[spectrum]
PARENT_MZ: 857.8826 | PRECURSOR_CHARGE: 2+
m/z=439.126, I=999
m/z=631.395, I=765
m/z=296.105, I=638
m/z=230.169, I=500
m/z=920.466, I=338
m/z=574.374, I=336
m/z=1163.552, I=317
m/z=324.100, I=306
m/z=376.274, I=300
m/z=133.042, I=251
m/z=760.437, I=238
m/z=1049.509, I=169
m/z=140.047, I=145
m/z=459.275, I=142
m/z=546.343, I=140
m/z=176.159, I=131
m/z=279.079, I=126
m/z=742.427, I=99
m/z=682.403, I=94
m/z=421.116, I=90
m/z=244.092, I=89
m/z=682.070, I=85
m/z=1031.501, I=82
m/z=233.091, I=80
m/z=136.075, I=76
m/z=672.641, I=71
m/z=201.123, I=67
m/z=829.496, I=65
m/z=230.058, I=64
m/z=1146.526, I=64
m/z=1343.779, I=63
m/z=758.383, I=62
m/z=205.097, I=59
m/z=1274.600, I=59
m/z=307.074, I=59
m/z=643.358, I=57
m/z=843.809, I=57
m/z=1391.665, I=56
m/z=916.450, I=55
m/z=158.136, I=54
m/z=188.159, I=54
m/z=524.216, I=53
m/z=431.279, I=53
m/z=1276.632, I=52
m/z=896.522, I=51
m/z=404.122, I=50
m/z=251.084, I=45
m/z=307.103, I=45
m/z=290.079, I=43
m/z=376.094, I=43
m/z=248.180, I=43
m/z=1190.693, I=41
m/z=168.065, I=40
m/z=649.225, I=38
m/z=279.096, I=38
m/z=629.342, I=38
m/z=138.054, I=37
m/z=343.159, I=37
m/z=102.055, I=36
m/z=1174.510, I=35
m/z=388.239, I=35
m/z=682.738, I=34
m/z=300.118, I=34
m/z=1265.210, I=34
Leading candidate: C(cam)YDINEC(cam)EGPTK(tmt) (confidence 0.99)
Formula: C68[13C]4H112N17[15N]O26S2; Precursor mass error: -2.0 ppm; Matched intensity: 71%; Backbone bonds with an ion: 9 of 11; From protein: Uncharacterized protein (NEMVEDRAFT_v1g212, A7SBZ1); Residues: 666-677; Taxon: Nematostella vectensis; Residues the ladder does not order: C1-Y2, P10-T11
Annotation: 376.274 = y1; 574.374 = y3; 631.395 = y4; 760.437 = y5; 920.466 = y6; 1049.509 = y7; 1163.552 = y8; 1276.632 = y9; 1391.665 = y10; 324.100 = b2; 439.126 = b3; 742.427 = y5-18; 1031.501 = y7-18; 1146.526 = y8-17; 421.116 = b3-18; 649.225 = b5-17; 133.042 = a1; 296.105 = a2; 244.092 = internal-NE; 279.096 = internal-YD; 290.079 = internal-EC(cam); 343.159 = internal-DIN; 404.122 = internal-NEC(cam); 102.055 = imm(E); 136.075 = imm(Y); 230.169 = whole tag

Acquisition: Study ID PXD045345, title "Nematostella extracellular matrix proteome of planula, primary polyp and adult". The origin of the sample is Nematostella vectensis. Conditions of this sample: material: decellularized mesoglea (extracellular matrix). Digestion enzyme: trypsin. Analysis was carried out on Q Exactive.